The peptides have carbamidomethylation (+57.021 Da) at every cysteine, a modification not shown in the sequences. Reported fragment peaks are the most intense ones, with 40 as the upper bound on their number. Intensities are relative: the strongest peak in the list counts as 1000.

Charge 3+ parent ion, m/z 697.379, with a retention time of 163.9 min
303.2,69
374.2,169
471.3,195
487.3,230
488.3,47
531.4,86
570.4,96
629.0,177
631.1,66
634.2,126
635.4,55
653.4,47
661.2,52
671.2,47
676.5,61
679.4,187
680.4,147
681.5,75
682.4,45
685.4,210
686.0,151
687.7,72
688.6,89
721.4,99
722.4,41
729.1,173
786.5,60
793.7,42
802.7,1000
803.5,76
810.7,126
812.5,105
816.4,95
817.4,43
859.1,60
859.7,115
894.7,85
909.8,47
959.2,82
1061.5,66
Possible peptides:
* [Acetyl]-MEAIFSIPFTVLEVPNLK (confidence 0.99)
Molecular formula: C99H156N20O27S; Intensity explained: 70%; Backbone bonds with an ion: 10 of 17; From protein: Oligosaccharyltransferase complex subunit (CGI_10015493, K1QR92); Protein's organism: Magallana gigas; Measured neutral mass: 2089.115 Da
Fragment annotation:
- 303.2: b2
- 374.2: y3
- 471.3: y4
- 487.3: b4
- 488.3: b4 iso1
- 570.4: y5
- 629.0: y11²⁺
- 631.1: b11-H2O²⁺
- 634.2: b5
- 635.4: b5 iso1
- 676.5: y12-H2O²⁺
- 685.4: y12²⁺
- 721.4: b6
- 722.4: b6 iso1
- 729.1: y13²⁺
- 802.7: y14²⁺
- 810.7: b14²⁺
- 812.5: y7
- 816.4: b7-H2O
- 817.4: b7-H2O iso1
- 894.7: y16²⁺
- 959.2: y17²⁺

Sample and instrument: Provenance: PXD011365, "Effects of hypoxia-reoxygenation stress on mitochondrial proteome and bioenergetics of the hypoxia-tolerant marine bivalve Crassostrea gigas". Sample: Magallana gigas. Recorded for this sample: material: gill mitochondria; extract: phosphoprotein-enriched mitochondrial proteins. Protease: trypsin. Fragmentation type: CID. Low-resolution MS/MS; allow 0.5 m/z on fragment masses.